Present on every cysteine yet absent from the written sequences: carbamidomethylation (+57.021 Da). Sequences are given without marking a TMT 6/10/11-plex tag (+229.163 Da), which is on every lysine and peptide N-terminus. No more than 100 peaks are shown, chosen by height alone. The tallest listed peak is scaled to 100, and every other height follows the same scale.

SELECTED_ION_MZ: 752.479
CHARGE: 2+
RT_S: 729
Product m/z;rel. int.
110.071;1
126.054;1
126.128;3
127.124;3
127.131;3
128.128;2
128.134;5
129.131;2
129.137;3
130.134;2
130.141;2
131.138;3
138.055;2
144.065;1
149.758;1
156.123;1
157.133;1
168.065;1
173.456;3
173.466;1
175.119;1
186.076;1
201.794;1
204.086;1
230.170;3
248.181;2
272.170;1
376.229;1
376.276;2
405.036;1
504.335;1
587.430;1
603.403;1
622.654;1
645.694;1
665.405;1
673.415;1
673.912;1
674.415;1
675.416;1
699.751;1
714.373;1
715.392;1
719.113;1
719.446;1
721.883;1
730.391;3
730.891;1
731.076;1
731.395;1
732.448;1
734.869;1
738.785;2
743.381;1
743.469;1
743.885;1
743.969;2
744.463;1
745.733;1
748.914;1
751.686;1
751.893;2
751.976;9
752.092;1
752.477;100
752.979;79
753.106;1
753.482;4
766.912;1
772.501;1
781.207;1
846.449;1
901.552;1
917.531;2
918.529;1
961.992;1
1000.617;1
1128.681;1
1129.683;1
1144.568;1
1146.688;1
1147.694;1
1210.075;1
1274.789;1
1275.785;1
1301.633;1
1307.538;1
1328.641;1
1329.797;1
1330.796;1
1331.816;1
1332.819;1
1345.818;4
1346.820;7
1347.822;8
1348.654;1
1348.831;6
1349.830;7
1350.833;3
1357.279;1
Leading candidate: KGQEVQK [0.95]
Modifications: only the fixed ones
Intensity explained: 72%
Precursor neutral mass: 1502.943 Da
Order not fixed by the main ion series: G2-Q3
Explained peaks:
y1: 376.276
y2: 504.335
y3: 603.403
y4: 732.448
y6: 917.531
b1: 587.430
b4: 901.552
b5: 1000.617
b6: 1128.681
precursor-H2O++: 743.469
precursor-NH3++: 743.969
precursor++: 752.477
intact tag: 230.170
tag reporter: 126.128
tag reporter: 127.124
tag reporter: 127.131
tag reporter: 128.128
tag reporter: 128.134
tag reporter: 129.131
tag reporter: 129.137
tag reporter: 130.134
tag reporter: 130.141
tag reporter: 131.138
precursor++ 13C: 752.979
precursor++ 13C2: 753.482
y6 13C: 918.529
b6 13C: 1129.683

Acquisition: Taxonomy: Homo sapiens. Conditions of this sample: material: sperm from semen; clinical group: normal. The digest was prepared with trypsin. Precursors were fragmented using HCD; instrument: Orbitrap Fusion.